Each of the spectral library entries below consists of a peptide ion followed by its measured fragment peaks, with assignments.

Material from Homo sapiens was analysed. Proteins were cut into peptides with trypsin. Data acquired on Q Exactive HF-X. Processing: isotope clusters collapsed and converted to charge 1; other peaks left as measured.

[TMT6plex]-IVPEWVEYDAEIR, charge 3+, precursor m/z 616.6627
101.071 4
102.055 17 imm. E
110.072 11
112.076 5
120.081 24
124.076 3
132.081 8
136.076 28 imm. Y
138.092 6
143.118 3
158.093 5 y1-NH3
159.077 3 int DA-CO
159.092 100 imm. W
164.108 5
170.061 3
173.129 7
173.150 4
175.120 24 y1
176.160 3
183.113 3
187.072 5 int DA
187.087 10
188.071 3
188.160 3
190.123 3
195.113 5
197.129 3 int VP
199.108 9 int PE-CO
201.088 5 int AE
201.124 12 int VE-CO
212.104 7
215.140 6
224.661 3
227.103 10 int PE
229.119 6 int VE
230.171 65 intact tag
241.083 3
247.108 6
247.198 4
248.182 3
258.161 5
265.118 4
271.178 8 y2-NH3
279.099 3 int YD
288.204 34 y2
298.201 3
315.261 14 a1
316.115 4 int DAE
341.147 5
343.256 42 b1
358.230 6
367.231 6
369.194 4
376.277 35
386.262 4
390.131 5
409.468 4
414.329 5 a2
417.248 4 y3
426.478 5
426.679 6
442.324 68 b2
453.894 4
458.293 4
479.179 4 int EYDA
481.313 4
486.288 24
488.284 35 y4
498.322 3
505.319 19
557.364 3
585.358 13
603.311 17 y5
640.426 14 a4
652.388 7
668.421 80 b4
669.443 4
686.405 3
714.401 13
725.443 3
766.376 23 y6
766.431 4
809.499 5
826.507 5 a5
827.509 8
843.444 25
854.501 18 b5
878.407 3
895.419 30 y7
956.529 7
992.529 4
995.491 5
1029.675 4
1114.726 3
1140.744 3
1227.760 4
1277.742 3
2119.209 6
2122.219 3
2461.424 3
Posterior probability: 99%

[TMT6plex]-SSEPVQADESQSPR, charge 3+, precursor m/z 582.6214
101.071 12 imm. Q
102.055 4 imm. E
110.072 4
112.087 3 imm. R-NH3
115.087 2
116.071 1
136.076 1
155.082 2
155.126 2
156.124 2
158.093 3 y1-NH3
158.136 2
169.134 7 int PV-CO
172.108 2 int QA-CO
173.150 2
175.120 16 y1
176.160 2
183.077 1
186.154 1
187.072 2 int AD
188.160 2
197.129 2 int PV
199.072 2 int SE-H2O
200.104 2 int QA
212.140 1
215.378 4
216.099 2 int SQ
217.083 3 int SE
230.171 22 intact tag
245.078 4 int DE
255.146 14 y2-NH3
271.177 2
272.173 9 y2
273.213 1
297.120 2
298.104 2
317.203 5 b1
324.168 2
325.188 2 int PVQ
331.219 3
342.178 4 y3-NH3
359.203 6 y3
376.241 2 a2
376.277 2
386.225 3 b2-H2O
404.235 9 b2
416.262 2
470.237 2 y4-NH3
470.273 2
485.257 2
487.264 5 y4
503.268 2
505.284 13 a3
508.274 4
515.266 3 b3-H2O
530.352 4
533.279 100 b3
545.305 5
557.278 5
574.296 13 y5
575.779 2
594.311 2
629.431 11
630.332 23 b4
685.328 2 y6-H2O
686.325 4
701.405 12 a5
703.339 17 y6
724.457 2
729.400 20 b5
743.370 1
795.480 4
795.991 2
797.509 3
803.366 2
814.381 4
818.366 13 y7
857.459 1 b6
889.404 8 y8
890.406 10
944.451 4
946.462 2
947.457 2
1000.441 7 y9-NH3
1000.456 6
1017.462 8 y9
1100.574 49
1118.468 2
1216.734 4
1573.975 1
1592.008 5
1746.071 13
1747.121 1
1902.245 2
1915.186 2
1921.200 2
2057.297 2
2072.311 6
2074.320 12
2173.368 7
Posterior probability: 99%

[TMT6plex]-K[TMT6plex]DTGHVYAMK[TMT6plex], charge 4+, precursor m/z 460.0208
101.071 16
102.055 4
110.072 81 imm. H
112.087 3
113.071 2
115.087 3
116.071 3
120.081 3
133.044 3
136.076 26 imm. Y
153.066 2
155.126 3
156.114 3
156.124 4
158.093 5
173.150 7
175.120 35
175.157 4
176.160 6
186.154 6
188.160 7
207.113 3
223.156 5
225.099 3
230.171 100 intact tag
235.145 2
238.150 3
247.198 4
248.181 3
251.151 7
271.177 3
288.204 9
313.245 4
323.869 4
330.271 2
331.220 4
376.277 30 y1
390.202 8
395.247 3
401.273 9
408.237 5
425.263 37
430.303 4
432.313 3
433.312 3
442.793 3
443.290 3
447.313 5
456.788 4
473.293 6
485.299 29
503.287 5
507.317 8 y2
540.289 3
559.435 20 a1
574.324 5
578.356 11 y3
587.430 32 b1
602.337 4
604.456 12
630.473 4
662.420 6
664.430 3
665.429 4
687.494 22
702.457 25 b2
713.369 8
715.489 42
730.395 4
741.423 5 y4
745.460 7
759.478 3
771.513 3
774.526 41
784.511 21
790.492 10
802.519 48
804.510 6
813.469 6
819.548 77
822.432 8
832.531 13 a4
850.429 3
860.526 41 b4
897.550 3
902.585 94
930.580 76
953.597 6
970.594 8
997.586 18 b5
998.644 13
1008.351 5
1015.672 12
1026.590 3
1043.664 9
1137.629 10
1154.649 5
1221.792 18
1254.724 2
1378.915 10
Posterior probability: 99%